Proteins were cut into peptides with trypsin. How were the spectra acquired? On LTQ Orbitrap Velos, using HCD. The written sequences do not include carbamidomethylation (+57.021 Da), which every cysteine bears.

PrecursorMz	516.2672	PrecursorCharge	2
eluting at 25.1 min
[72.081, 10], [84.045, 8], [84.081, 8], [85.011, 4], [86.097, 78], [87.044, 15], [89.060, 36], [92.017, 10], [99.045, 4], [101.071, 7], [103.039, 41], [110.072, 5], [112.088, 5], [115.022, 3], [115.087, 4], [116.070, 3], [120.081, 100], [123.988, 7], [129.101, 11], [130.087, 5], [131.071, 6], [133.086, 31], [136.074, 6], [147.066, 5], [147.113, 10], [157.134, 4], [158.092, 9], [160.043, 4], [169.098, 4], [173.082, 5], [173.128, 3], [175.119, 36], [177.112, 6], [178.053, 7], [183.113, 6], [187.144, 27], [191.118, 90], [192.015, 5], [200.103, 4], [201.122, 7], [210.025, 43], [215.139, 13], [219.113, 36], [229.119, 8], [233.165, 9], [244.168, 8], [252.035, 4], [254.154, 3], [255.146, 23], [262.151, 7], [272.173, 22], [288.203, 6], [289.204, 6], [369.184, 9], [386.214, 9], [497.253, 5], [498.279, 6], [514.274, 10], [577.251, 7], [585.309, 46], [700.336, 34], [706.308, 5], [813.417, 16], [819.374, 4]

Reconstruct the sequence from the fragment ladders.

At charge 2+, a precursor m/z of 516.2672 gives a neutral mass of 1030.520 Da.

y-ion series, C-terminus onward, starting at 19.018 (water plus a proton):
y1 175.119: +156.101 = R
y2 272.173: +97.054 = P
y3 386.214: +114.041 = N
y4 514.274: +128.060 = Q
y5 585.309: +71.035 = A
y6 700.336: +115.027 = D
y7 813.417: +113.081 = L/I
Beyond the last y ion, up to the whole peptide (MH+): 218.11 = possibly A + F

Combined: <gap 218.11>LDAQNPR. These steps give only the mass of each gap. I and L are not distinguished.

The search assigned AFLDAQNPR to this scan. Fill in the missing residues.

218.11 Da is AF, whose residues add up to 218.106.
Whole peptide: calculated 1030.520 Da, measured 1030.520.

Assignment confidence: 0.99
Marked peaks:
y1	175.119
y2	272.173
y3	386.214
y4	514.274
y5	585.309
y6	700.336
y7	813.417
b2	219.113
y1-17	158.092
y2-17	255.146
y3-17	369.184
a2	191.118
int AQ	200.103
int LD-28	201.122
int LD	229.119
Imm-Q-17	84.045
Imm-L/I	86.097
Imm-Q	101.071
Imm-R-17	112.088
Imm-F	120.081